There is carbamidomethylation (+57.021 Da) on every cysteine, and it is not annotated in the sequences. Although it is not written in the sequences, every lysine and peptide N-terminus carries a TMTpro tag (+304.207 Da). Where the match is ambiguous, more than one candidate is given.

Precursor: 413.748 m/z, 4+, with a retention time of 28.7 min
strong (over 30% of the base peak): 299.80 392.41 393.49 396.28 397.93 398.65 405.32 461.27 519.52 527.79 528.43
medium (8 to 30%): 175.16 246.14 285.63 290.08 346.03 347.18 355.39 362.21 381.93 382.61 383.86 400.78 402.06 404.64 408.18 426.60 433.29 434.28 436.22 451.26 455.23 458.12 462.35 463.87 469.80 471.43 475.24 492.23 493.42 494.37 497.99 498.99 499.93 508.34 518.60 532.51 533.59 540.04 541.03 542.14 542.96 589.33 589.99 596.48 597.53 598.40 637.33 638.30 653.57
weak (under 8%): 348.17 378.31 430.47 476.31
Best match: GVHLRPVNQTAR
Confidence: 99%
Competing matches: none in contention
PTMs: only the fixed ones | Formula: C65[13C]7H123N23[15N]2O19 | Calculated monoisotopic mass: 1650.9603 Da | Share of listed intensity explained: 34% | Bonds covered: 9 of 11 | Measured neutral mass: 1650.963 Da | Order not fixed by the main ion series: R5-V7
Peak assignments:
  175.16 y1
  246.14 y2
  299.80 b3(2+)
  347.18 y3
  362.21 b1
  397.93 y10(3+)
  433.29 a2
  461.27 b2
  462.35 b2 13C
  471.43 y8(2+)
  475.24 y4
  476.31 y4 13C
  527.79 y9(2+)
  532.51 b7(2+)
  589.33 y5
  596.48 y10(2+)
  653.57 b9(2+)

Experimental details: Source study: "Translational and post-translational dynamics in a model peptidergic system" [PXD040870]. The sample under study is from Rattus norvegicus. Tissue lysed, trypsin digested, TMTpro 16-plex labelled and pooled; high pH reversed-phase fractionation (20 fractions) or TiO2/FeNTA phosphopeptide enrichment; nano-LC Orbitrap Fusion Lumos, SPS-MS3. Conditions of this sample: strain: Sprague Dawley; material: supraoptic nucleus (neuronal cell bodies); group: treatments mixed within TMT plex: control and 48 h water deprivation; fraction: 12. The peptides result from digestion with trypsin. Fragmentation: CID; instrument: Orbitrap Fusion Lumos. Fragments were measured at unit resolution, so match them within 0.5 m/z.